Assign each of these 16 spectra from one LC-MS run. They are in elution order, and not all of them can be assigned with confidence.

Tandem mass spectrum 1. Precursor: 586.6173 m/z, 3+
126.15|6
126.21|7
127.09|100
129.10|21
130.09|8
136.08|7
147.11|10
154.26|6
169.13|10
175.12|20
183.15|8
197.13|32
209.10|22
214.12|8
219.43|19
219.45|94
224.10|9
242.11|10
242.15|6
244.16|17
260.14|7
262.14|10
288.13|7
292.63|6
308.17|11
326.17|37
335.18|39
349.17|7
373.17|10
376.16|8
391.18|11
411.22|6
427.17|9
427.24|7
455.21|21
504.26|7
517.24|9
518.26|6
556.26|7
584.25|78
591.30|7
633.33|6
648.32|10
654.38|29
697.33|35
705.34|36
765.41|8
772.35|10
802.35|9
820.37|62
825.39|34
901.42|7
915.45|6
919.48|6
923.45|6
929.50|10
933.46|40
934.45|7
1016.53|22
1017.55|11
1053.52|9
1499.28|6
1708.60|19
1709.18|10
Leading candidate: AHVM[Oxidation]EIQLN[Deamidated]GGSIEDK
Posterior probability: 99%
Share of listed intensity explained: 43%
Bond coverage: 14 of 15
Stretches of unproven order: A1-H2
Annotation:
y1-H2O: 129.10
y1-NH3: 130.09
y1: 147.11
b2: 209.10
int(IQ): 242.15
y2: 262.14
b5²⁺: 292.63
b3: 308.17
b6²⁺: 349.17
y3-H2O: 373.17
y3: 391.18
b4: 455.21
y4: 504.26
b9-H2O²⁺: 518.26
a5: 556.26
b5: 584.25
y5: 591.30
b6-CH4SO: 633.33
y6: 648.32
b6: 697.33
y7: 705.34
y8-H2O: 802.35
y8: 820.37
b7: 825.39
y9-H2O: 915.45
y9: 933.46

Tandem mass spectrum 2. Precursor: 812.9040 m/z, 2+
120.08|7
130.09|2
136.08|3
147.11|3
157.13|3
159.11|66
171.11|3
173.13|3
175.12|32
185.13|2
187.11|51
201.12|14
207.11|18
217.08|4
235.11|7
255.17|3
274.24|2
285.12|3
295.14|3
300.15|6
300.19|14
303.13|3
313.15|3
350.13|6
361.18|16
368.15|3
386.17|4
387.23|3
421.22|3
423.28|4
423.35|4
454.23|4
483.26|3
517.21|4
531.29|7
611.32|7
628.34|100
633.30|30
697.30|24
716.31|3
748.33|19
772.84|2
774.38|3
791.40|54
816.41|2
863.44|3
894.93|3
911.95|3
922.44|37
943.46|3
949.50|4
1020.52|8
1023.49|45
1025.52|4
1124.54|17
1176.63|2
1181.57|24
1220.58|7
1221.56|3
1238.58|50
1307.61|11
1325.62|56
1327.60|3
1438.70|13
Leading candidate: SVLSGGTTMYPGIADR
Posterior probability: 99%
Share of listed intensity explained: 77%
Bond coverage: 12 of 15
Stretches of unproven order: S1-V2, G12-I13, A14-D15
Annotation:
Y immonium: 136.08
int(IA-CO): 157.13
a2: 159.11
int(GI): 171.11
int(LS-CO): 173.13
y1: 175.12
int(IA): 185.13
b2: 187.11
int(LS): 201.12
int(IAD): 300.15
b3: 300.19
int(SGGT): 303.13
y3: 361.18
b4: 387.23
int(PGIAD): 454.23
b6-H2O: 483.26
y5: 531.29
y6-NH3: 611.32
y6: 628.34
y7-NH3: 774.38
y7: 791.40
y8: 922.44
y9: 1023.49
y10: 1124.54
y11: 1181.57
y12-H2O: 1220.58
y12-NH3: 1221.56
y12: 1238.58
y13-H2O: 1307.61
y13: 1325.62
y14: 1438.70

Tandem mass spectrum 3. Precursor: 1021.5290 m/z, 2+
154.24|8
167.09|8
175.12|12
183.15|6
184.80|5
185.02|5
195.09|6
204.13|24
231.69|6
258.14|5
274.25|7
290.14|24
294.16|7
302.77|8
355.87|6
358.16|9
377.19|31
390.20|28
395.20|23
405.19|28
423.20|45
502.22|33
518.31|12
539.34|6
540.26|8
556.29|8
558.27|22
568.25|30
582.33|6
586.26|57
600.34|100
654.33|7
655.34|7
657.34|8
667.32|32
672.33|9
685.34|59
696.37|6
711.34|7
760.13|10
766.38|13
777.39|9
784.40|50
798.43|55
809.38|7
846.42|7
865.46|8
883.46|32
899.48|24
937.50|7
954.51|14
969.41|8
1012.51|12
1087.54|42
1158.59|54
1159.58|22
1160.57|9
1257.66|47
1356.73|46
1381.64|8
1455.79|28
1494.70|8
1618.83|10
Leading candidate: EVGHYVVVAGMTPTPLGEGK via the M+1 peak
Posterior probability: 99%
Share of listed intensity explained: 74%
Bond coverage: 11 of 19
Stretches of unproven order: E1-H4, G10-M11, P13-T14, P15-L16, G17-E18, G19-K20
Annotation:
int(GH-CO): 167.09
int(GH): 195.09
y2: 204.13
a3: 258.14
int(VGH): 294.16
y4: 390.20
a4: 395.20
b4-H2O: 405.19
b4: 423.20
a5: 558.27
b5-H2O: 568.25
y6-H2O: 582.33
b5: 586.26
y6: 600.34
a6: 657.34
b6-H2O: 667.32
b6: 685.34
b7-H2O: 766.38
b7: 784.40
y8: 798.43
b8-H2O: 865.46
b8: 883.46
y9: 899.48
b9: 954.51
precursor-NH3²⁺: 1012.51
y11: 1087.54
y12: 1158.59
y13: 1257.66
y14: 1356.73
y15: 1455.79
y16: 1618.83

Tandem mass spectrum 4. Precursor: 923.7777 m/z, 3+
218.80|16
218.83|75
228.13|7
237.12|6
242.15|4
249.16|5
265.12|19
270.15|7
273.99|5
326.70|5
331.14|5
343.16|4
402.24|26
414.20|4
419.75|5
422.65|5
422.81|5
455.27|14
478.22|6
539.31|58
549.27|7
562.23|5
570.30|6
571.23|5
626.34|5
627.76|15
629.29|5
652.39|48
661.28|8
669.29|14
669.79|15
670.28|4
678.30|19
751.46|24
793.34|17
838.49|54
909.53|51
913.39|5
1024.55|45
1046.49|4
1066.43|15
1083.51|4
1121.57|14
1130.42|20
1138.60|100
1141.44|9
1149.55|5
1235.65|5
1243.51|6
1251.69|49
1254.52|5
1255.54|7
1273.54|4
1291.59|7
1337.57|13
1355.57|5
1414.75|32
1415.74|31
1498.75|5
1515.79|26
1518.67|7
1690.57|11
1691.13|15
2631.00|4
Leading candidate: YEK[Carbamidomethyl]AEDM[Oxidation]SNLTYLNDASVLHNLR
Posterior probability: 45%
Competing matches: [Carbamidomethyl]-YEKAEDM[Oxidation]SNLTYLNDASVLHNLR (prob. 25%); YE[Carbamidomethyl]KAEDM[Oxidation]SNLTYLNDASVLHNLR (prob. 5%)
These differ only in where the modification sits.
Annotation, assuming the first:
int(NL): 228.13
a2: 265.12
y4²⁺: 270.15
y5²⁺: 326.70
b5-NH3²⁺: 331.14
int(LND): 343.16
y3: 402.24
int(LNDA): 414.20
y7²⁺: 419.75
y8²⁺: 455.27
b3: 478.22
y4: 539.31
b4: 549.27
b9-H2O²⁺: 562.23
b9²⁺: 571.23
y11²⁺: 626.34
b10²⁺: 627.76
y5: 652.39
b5-NH3: 661.28
b11-H2O²⁺: 669.29
b11-NH3²⁺: 669.79
b5: 678.30
y6: 751.46
b6: 793.34
y7: 838.49
y8: 909.53
y9: 1024.55
y10-NH3: 1121.57
y10: 1138.60
b9: 1141.44
y11: 1251.69
b10: 1254.52
b11-H2O: 1337.57
b11: 1355.57
y12: 1414.75
y13-NH3: 1498.75
y13: 1515.79
b12: 1518.67

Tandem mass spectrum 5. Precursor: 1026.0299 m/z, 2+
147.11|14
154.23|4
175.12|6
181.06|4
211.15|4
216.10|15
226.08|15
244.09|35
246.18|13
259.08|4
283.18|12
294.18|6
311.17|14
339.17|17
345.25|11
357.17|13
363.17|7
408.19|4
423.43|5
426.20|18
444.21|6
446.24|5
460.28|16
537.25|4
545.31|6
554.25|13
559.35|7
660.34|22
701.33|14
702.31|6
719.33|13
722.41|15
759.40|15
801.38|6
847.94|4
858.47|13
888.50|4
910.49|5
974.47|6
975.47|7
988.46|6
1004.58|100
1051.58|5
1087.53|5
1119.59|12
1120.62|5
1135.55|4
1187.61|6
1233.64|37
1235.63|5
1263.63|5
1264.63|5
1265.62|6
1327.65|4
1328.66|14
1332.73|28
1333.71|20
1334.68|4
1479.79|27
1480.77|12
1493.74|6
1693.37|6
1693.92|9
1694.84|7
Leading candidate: ENLSQFVNDPK[Carbamidomethyl]YVDVVK
Posterior probability: 75%
Annotation:
y1: 147.11
a2: 216.10
b2-H2O: 226.08
b2: 244.09
y2: 246.18
int(PK[Carbamidomethyl]): 283.18
b3-H2O: 339.17
y3: 345.25
b3: 357.17
int(SQF): 363.17
b4-H2O: 426.20
b4: 444.21
int(PK[Carbamidomethyl]Y): 446.24
y4: 460.28
int(PK[Carbamidomethyl]YV): 545.31
b5-H2O: 554.25
y5: 559.35
int(PK[Carbamidomethyl]YVD): 660.34
b6-H2O: 701.33
b6-NH3: 702.31
b6: 719.33
y6: 722.41
int(PK[Carbamidomethyl]YVDV): 759.40
b7-NH3: 801.38
y14²⁺: 847.94
y8: 1004.58
y9: 1119.59
y10: 1233.64
y11: 1332.73
y12: 1479.79

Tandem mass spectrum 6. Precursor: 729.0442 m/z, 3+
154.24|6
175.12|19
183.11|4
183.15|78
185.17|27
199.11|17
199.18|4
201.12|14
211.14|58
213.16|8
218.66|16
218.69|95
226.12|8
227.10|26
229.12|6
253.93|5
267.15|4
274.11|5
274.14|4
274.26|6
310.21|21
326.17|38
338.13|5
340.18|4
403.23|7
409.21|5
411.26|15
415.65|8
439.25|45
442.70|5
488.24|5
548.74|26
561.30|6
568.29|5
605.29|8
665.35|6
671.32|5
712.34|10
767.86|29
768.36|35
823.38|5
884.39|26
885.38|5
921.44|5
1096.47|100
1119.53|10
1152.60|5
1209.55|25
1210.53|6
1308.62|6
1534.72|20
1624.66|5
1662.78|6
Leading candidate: IVPIVEPEVLPDGDH[Carbamidomethyl]DLDR
Posterior probability: 70%
Competing matches: IVPIVEPEVLPDGDHD[Carbamidomethyl]LDR (prob. 5%)
These differ only in where the modification sits.
Annotation, assuming the first:
y1: 175.12
a2: 185.17
b2: 213.16
b3: 310.21
int(VEP): 326.17
y3: 403.23
int(PIVE): 439.25
y9²⁺: 548.74
y10²⁺: 605.29
int(PIVEPE): 665.35
y5: 712.34
y13²⁺: 767.86
y14-H2O²⁺: 823.38
y7: 884.39
y9: 1096.47
y10: 1209.55
y11: 1308.62
y13: 1534.72

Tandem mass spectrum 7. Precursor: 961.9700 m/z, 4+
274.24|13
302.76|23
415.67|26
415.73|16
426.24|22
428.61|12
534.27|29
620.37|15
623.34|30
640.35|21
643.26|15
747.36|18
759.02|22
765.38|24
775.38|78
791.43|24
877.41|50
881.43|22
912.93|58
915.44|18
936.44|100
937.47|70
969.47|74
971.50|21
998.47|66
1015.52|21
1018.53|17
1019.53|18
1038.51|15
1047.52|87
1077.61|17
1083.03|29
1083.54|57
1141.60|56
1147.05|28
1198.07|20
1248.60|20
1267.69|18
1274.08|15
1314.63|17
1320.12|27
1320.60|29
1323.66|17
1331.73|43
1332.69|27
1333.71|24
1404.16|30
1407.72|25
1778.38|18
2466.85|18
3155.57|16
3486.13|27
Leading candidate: ASLSGVSYIASPAGSTNDAGVIAAC[Carbamidomethyl]DEHGIIM[Oxidation]AHTNLR via the M+2 peak
Posterior probability: 90%
Share of listed intensity explained: 46%
Bond coverage: 10 of 37
Stretches of unproven order: A1-Y8, I9-S11, P12-A13, G14-D18, G20-V21, A24-D26, E27-A33, H34-R38
Annotation:
y5: 640.35
b8-H2O: 747.36
b8: 765.38
y15²⁺: 877.41
y16²⁺: 912.93
y27³⁺: 936.44
y17-CH4SO²⁺: 937.47
y17²⁺: 969.47
b11-H2O: 1018.53
b11-H2O 13C: 1019.53
y19-H2O²⁺: 1038.51
y19²⁺: 1047.52
y10-CH4SO: 1077.61
y20²⁺: 1083.03
y20²⁺ 13C: 1083.54
y25²⁺: 1320.12
y27²⁺: 1404.16
y12: 1407.72

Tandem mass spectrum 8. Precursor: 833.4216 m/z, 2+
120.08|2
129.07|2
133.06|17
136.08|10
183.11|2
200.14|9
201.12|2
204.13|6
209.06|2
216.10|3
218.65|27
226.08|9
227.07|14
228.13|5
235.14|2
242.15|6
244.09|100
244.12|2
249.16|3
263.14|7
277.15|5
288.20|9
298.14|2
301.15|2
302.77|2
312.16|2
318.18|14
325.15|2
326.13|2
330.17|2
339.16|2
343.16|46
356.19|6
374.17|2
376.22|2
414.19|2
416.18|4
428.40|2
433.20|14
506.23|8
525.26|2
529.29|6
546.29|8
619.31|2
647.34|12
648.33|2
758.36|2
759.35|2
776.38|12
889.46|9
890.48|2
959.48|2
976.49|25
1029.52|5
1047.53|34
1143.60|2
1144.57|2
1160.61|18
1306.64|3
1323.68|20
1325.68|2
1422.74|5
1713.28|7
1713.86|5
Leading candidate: DQVYLASLETLDNGK
Posterior probability: 99%
Share of listed intensity explained: 80%
Bond coverage: 12 of 14
Stretches of unproven order: D1-Q2, G14-K15
Annotation:
Y immonium: 136.08
int(SL-H2O): 183.11
int(QV-CO): 200.14
int(SL): 201.12
y2: 204.13
a2: 216.10
b2-H2O: 226.08
b2-NH3: 227.07
int(QV): 228.13
int(VY-CO): 235.14
b2: 244.09
int(YL-CO): 249.16
int(VY): 263.14
int(YL): 277.15
y3-NH3: 301.15
int(SLE-H2O): 312.16
y3: 318.18
b3-H2O: 325.15
b3-NH3: 326.13
int(SLE): 330.17
b3: 343.16
int(VYL): 376.22
y4-NH3: 416.18
y4: 433.20
b4: 506.23
y5: 546.29
b5: 619.31
y6: 647.34
y7-H2O: 758.36
y7-NH3: 759.35
y7: 776.38
y8: 889.46
b8: 890.48
y9-NH3: 959.48
y9: 976.49
y10-H2O: 1029.52
y10: 1047.53
y11-NH3: 1143.60
y11: 1160.61
y12-NH3: 1306.64
y12: 1323.68
y13: 1422.74

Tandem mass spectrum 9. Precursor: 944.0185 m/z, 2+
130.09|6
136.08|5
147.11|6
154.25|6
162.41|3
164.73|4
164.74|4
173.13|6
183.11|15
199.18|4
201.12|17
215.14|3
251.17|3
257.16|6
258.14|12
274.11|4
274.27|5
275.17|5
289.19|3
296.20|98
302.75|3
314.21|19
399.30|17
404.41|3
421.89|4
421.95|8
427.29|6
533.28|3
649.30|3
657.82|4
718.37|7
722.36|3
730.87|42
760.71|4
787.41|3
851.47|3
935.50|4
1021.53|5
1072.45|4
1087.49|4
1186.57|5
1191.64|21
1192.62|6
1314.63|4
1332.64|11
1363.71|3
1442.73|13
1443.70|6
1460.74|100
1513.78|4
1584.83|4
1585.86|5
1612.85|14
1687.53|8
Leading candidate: VTLIPGDGIGPEISAAVQK and a sodium ion in place of a proton (+21.982 Da), position not fixed by the fragments
Posterior probability: 90%
Annotation:
y1-NH3: 130.09
y1: 147.11
a2: 173.13
b2-H2O: 183.11
b2: 201.12
int(TL): 215.14
y2-H2O: 257.16
y2-NH3: 258.14
y2: 275.17
b3-H2O: 296.20
b3: 314.21
a4: 399.30
b4: 427.29
y15-NH3²⁺: 722.36
y15²⁺: 730.87
y16²⁺: 787.41
precursor-NH3²⁺: 935.50
y10: 1021.53
y12: 1191.64
y15-NH3: 1443.70
y15: 1460.74
b16: 1513.78
b17: 1612.85

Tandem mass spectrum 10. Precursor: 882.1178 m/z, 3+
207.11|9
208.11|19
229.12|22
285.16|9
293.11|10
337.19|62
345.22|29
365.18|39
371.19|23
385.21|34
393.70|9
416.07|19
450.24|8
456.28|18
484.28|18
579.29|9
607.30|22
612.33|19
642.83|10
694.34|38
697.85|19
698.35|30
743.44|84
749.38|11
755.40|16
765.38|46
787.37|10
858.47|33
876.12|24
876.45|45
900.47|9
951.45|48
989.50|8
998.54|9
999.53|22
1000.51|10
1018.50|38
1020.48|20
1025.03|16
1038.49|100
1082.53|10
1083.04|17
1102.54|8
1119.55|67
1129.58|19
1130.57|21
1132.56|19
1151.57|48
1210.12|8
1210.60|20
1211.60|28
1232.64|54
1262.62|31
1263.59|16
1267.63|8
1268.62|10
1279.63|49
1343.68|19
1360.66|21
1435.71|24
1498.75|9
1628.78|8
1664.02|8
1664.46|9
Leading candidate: QPGVVDAHLVMHQLTC[Carbamidomethyl]N[Deamidated]GVLEGIR
Posterior probability: 99%
Share of listed intensity explained: 54%
Bond coverage: 13 of 23
Stretches of unproven order: Q1-P2, G3-V5, H8-V10, G18-E21, G22-R24
Annotation:
b2-H2O: 208.11
y3: 345.22
b4-NH3: 365.18
int(GVVD): 371.19
int(VVDA): 385.21
b8-H2O²⁺: 393.70
b9-H2O²⁺: 450.24
b6-NH3: 579.29
b12²⁺: 642.83
b13-H2O²⁺: 697.85
b13-NH3²⁺: 698.35
y7: 743.44
y13²⁺: 749.38
b8-NH3: 787.37
y8: 858.47
precursor-H2O³⁺: 876.12
precursor-NH3³⁺: 876.45
b9-NH3: 900.47
b17²⁺: 951.45
y17²⁺: 989.50
b10-H2O: 998.54
b10-NH3: 999.53
y9: 1018.50
b19-H2O²⁺: 1020.48
y18²⁺: 1025.03
y19²⁺: 1082.53
y19²⁺ 13C: 1083.04
y10-NH3: 1102.54
y10: 1119.55
b11-H2O: 1129.58
b11-NH3: 1130.57
y22²⁺: 1210.12
y11: 1232.64
b12-NH3: 1267.63
y12-NH3: 1343.68
y14: 1628.78

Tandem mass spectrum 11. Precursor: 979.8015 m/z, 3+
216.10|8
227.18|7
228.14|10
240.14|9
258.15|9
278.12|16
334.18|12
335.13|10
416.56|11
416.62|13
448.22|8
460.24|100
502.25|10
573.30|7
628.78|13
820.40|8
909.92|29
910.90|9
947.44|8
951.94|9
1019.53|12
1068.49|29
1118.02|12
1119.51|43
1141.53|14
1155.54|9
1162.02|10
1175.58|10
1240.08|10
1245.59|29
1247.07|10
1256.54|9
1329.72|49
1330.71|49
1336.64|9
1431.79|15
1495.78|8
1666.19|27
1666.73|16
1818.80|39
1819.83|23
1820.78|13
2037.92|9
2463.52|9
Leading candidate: no peptide assigned

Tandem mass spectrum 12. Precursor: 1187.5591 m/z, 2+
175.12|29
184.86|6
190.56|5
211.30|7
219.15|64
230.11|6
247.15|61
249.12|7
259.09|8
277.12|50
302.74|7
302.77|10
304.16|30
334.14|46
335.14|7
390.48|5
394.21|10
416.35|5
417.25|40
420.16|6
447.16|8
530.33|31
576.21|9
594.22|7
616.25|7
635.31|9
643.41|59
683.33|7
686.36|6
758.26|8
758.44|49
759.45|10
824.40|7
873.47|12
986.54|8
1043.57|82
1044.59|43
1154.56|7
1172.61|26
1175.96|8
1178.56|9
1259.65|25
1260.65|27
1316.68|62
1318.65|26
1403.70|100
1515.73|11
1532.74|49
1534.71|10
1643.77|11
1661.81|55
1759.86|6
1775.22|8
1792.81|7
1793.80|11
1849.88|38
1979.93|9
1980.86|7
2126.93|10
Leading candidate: FVFEGMEESGSEGLDDLLLER via the M+2 peak
Posterior probability: 99%
Share of listed intensity explained: 71%
Bond coverage: 17 of 20
Stretches of unproven order: F1-V2, E4-G5, M6-E7
Annotation:
y1: 175.12
a2: 219.15
b2: 247.15
int(FE-CO): 249.12
int(EE): 259.09
int(FE): 277.12
y2: 304.16
int(FEG): 334.14
b3: 394.21
y3: 417.25
y4: 530.33
y5: 643.41
y6: 758.44
y7: 873.47
y8: 986.54
y9: 1043.57
y10: 1172.61
y11: 1259.65
y11 13C: 1260.65
y12: 1316.68
y13: 1403.70
y14-NH3: 1515.73
y14: 1532.74
y15-H2O: 1643.77
y16: 1792.81
y16 13C: 1793.80

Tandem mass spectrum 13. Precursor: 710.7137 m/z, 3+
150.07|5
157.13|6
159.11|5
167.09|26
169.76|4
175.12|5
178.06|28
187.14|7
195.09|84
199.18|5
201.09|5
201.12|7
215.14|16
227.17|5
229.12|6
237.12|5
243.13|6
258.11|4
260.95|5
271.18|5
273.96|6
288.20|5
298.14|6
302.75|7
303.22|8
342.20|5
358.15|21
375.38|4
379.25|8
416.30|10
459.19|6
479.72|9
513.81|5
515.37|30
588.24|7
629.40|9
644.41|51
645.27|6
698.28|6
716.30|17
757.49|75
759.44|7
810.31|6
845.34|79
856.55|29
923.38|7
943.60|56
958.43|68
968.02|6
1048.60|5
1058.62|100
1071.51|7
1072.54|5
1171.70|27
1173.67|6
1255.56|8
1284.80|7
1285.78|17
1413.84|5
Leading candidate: GHYTEGAELIDSVLEVLRK via the M+1 peak
Posterior probability: 99%
Share of listed intensity explained: 83%
Bond coverage: 16 of 18
Stretches of unproven order: G1-H2, R18-K19
Annotation:
a2: 167.09
b2: 195.09
int(LI-CO): 199.18
int(AE): 201.09
int(ID-CO): 201.12
int(EL-CO): 215.14
int(LI): 227.17
int(ID): 229.12
int(EL): 243.13
int(EGA): 258.11
y2: 303.22
int(LID): 342.20
b3: 358.15
y6²⁺: 379.25
y3: 416.30
b4: 459.19
b9²⁺: 479.72
y4: 515.37
b5: 588.24
y5: 644.41
b6: 645.27
b7-H2O: 698.28
b7: 716.30
y6: 757.49
b8: 845.34
y7: 856.55
y8: 943.60
b9: 958.43
y17²⁺: 968.02
y9: 1058.62
b10: 1071.51
y10: 1171.70
b12-H2O: 1255.56
y11: 1284.80
y12: 1413.84

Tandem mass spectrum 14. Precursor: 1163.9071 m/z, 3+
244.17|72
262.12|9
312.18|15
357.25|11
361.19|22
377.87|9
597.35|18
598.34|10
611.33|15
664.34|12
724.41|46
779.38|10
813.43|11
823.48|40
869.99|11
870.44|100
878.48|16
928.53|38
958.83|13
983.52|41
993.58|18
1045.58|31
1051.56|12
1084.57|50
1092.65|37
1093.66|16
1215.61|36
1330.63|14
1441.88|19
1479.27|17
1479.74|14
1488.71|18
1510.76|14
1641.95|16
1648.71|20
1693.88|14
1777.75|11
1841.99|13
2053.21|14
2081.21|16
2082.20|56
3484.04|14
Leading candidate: FNVLHIVGLVGSIDNDFC[Carbamidomethyl]GTDMTIGTDTALHR via the M+1 peak
Posterior probability: 99%
Share of listed intensity explained: 53%
Bond coverage: 18 of 31
Stretches of unproven order: F1-N2, L4-H5, G8-L9, G11-D16, G19-T20, T26-D27, T28-L30, H31-R32
Annotation:
b2: 262.12
y2: 312.18
b3: 361.19
y5: 597.35
b5: 611.33
b6: 724.41
y7: 813.43
b7: 823.48
y8: 870.44
y9: 983.52
b9: 993.58
y10: 1084.57
b10: 1092.65
y11: 1215.61
y12: 1330.63
y14: 1488.71
y15: 1648.71
b16: 1693.88

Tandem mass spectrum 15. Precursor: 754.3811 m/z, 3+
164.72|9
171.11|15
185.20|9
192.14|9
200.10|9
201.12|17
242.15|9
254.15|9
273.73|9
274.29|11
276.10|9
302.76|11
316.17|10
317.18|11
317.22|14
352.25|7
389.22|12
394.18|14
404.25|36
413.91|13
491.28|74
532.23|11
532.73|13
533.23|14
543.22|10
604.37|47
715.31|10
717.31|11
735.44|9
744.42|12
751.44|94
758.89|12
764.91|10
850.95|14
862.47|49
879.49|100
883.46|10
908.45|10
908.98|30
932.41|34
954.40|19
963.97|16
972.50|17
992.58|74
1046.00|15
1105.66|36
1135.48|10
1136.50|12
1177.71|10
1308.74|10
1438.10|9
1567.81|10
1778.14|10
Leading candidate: unknown

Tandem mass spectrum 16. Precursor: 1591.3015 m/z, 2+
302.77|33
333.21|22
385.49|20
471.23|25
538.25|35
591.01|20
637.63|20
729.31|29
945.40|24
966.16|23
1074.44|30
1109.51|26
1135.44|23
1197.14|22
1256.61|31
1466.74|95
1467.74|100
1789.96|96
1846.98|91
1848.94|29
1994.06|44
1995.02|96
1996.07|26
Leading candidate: ETDPIMEEEIFGPILPIFNVESAYDAIK via the M+1 peak
Posterior probability: 90%
Share of listed intensity explained: 63%
Bond coverage: 7 of 27
Stretches of unproven order: E1-E8, P13-L15, P16-I17, F18-K28
Annotation:
int(PIME): 471.23
b5-H2O: 538.25
int(PIMEEE): 729.31
b8: 945.40
b9: 1074.44
y11: 1256.61
y13: 1466.74
y13 13C: 1467.74
y16: 1789.96
y17: 1846.98
y18: 1994.06

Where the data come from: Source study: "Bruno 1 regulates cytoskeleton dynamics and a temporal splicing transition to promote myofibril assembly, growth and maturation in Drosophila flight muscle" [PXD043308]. Species: Drosophila melanogaster. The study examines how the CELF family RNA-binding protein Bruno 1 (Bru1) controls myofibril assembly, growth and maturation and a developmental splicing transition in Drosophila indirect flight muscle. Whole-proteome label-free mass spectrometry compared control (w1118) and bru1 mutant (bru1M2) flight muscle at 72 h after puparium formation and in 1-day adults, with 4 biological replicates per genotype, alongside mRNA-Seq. Conditions of this sample: material: flight muscle. Protease used: trypsin. Acquisition: HCD on Q Exactive HF.